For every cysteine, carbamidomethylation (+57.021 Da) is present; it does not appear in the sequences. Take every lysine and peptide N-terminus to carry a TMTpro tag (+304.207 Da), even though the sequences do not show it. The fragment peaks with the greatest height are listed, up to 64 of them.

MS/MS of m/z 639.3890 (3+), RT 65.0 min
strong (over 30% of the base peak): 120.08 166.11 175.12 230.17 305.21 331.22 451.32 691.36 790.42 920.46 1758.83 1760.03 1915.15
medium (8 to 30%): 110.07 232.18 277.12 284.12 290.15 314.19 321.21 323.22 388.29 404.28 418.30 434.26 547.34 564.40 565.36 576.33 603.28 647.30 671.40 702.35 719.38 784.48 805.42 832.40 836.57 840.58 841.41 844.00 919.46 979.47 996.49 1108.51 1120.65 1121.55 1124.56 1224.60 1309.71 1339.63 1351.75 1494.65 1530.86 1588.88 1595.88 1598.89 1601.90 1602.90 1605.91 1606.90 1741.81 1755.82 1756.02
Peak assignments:
305.21 tag ion
434.26 b1
451.32 y1
547.34 b2
564.40 y2
805.42 b4
920.46 b5
Candidates:
1) EIEEDKLK, 0.90
Mods: only the fixed ones; Precursor error: +0.2 ppm; Intensity explained: 15%; Protein's organism: Mus musculus; Residues whose order the peaks leave open: none
Apparently also in the isolation window: VGDDVEFEVSSDRR [z=3] - y1 175.12, y2 331.22, b3 576.33, b4 691.36, y6 719.38, b5 790.42, b6 919.46

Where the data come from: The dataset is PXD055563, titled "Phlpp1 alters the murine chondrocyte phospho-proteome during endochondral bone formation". Organism(s): Mus musculus. Sample conditions: material: chondrocytes; extract: total protein (unenriched); fraction: 10. Digestion: trypsin. Analysis was carried out on Orbitrap Fusion Lumos.